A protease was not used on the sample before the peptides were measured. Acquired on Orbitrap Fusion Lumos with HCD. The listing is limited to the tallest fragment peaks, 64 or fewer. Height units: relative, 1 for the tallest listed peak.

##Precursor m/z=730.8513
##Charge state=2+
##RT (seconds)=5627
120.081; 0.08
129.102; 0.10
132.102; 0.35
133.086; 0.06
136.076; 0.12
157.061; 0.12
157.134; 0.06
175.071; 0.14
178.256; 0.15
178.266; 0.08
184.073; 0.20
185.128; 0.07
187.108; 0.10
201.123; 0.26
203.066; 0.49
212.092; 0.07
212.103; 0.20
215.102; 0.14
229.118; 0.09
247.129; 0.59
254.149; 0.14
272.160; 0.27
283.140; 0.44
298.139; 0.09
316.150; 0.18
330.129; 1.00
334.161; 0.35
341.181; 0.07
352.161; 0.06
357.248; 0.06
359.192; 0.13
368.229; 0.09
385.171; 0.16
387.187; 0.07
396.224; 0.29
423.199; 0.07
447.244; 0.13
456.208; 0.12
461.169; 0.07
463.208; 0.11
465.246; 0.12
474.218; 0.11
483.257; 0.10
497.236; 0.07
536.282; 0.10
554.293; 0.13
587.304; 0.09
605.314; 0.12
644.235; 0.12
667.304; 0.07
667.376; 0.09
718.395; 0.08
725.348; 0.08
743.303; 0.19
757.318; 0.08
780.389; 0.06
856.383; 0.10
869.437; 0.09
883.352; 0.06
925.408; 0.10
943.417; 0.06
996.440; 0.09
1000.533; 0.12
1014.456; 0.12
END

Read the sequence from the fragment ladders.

The precursor ion (m/z 730.8513, charge 2+) has a neutral mass of 1459.688 Da.

y series, read from the C-terminus, beginning at water plus a proton (19.018):
y1 132.102: +113.084 = L/I
y2 247.129: +115.027 = D
y3 334.161: +87.032 = S
y4 447.244: +113.083 = L/I
y6 605.314: +158.070 = a gap that may be A + S, or G + T (this step gives no order)
y7 718.395: +113.081 = L/I
y ion 1000.533: +282.138 = a gap (residues unknown)
Delta (MH+ - last y): 460.16 = a gap (residues unknown)

Starting from a proton (1.007), the b series reads from the N-terminus:
b2 215.102: +214.095 = a gap that may be D + V (this step gives no order)
b3 330.129: +115.027 = D
b4 461.169: +131.040 = M
b ion 743.303: +282.134 = a gap (residues unknown)
b ion 856.383: +113.080 = L/I
b ion 943.417: +87.034 = S
b ion 1014.456: +71.039 = A

What the steps support is {214.095}DM{282.134}LSALSDL; they leave the rest open. Read L as L or I.

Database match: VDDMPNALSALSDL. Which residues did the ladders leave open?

214.095: VD, 214.095 by calculation
282.134: PNA, 282.133 by calculation
The peptide's calculated mass is 1459.686 Da.

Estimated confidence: 99%
Identified fragments:
b3 330.129
y2 247.129
int. SD 203.066
int. PNA 283.140
y1 132.102
y3 334.161
int. PNAL 396.224
int. ALS 272.160
int. LS 201.123
int. PN 212.103
b7 743.303
y3-H2O 316.150
int. SD-CO 175.071
b2 215.102
int. ALS-H2O 254.149
int. PNALSA 554.293
int. SALS 359.192
y4 447.244
b10 1014.456
y10 1000.533
y6 605.314
b8 856.383
a2 187.108
int. PNALS 483.257
b9-H2O 925.408
y6-H2O 587.304
b10-H2O 996.440
y2-H2O 229.118
y7 718.395
int. AL 185.128
b4 461.169
int. ALSD 387.187
int. AL-CO 157.134
b9 943.417